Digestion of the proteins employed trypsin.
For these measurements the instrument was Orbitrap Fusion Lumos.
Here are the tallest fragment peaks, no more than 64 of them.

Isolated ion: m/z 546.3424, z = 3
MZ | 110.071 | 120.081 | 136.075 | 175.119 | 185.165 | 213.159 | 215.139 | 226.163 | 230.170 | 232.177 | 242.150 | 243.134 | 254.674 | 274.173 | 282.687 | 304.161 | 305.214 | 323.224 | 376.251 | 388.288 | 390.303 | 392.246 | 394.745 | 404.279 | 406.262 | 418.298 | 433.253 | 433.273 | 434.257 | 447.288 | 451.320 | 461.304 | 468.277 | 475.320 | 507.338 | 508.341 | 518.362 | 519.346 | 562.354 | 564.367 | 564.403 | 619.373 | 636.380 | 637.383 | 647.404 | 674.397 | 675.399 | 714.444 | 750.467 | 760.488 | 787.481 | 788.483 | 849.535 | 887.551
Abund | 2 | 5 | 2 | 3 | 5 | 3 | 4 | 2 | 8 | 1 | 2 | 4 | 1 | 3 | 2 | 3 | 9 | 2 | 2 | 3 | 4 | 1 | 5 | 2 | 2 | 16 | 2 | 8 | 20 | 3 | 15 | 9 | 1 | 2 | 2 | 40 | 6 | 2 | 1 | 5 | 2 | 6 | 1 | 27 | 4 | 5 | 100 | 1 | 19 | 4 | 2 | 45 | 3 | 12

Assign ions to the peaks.
675.40: b3
788.48: b4
508.34: y2
637.38: y3
434.26: b1
750.47: y4
451.32: y1
887.55: b5
305.21: tag ion
619.37: y3-H2O
185.17: int IV-CO
647.40: a3
760.49: a4
215.14: int LE-CO
243.13: int LE
213.16: int IV
849.54: y5
519.35: a2
226.16: y1(2+)
406.26: a1
242.15: int IQ
254.67: y2(2+)

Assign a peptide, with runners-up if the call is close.
1. (tmtpro)-EIQIVLEGK(tmtpro) (confidence 99%)

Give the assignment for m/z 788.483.
That peak, m/z 788.483, is b4: the first 4 residues (EIQI), charge 1+.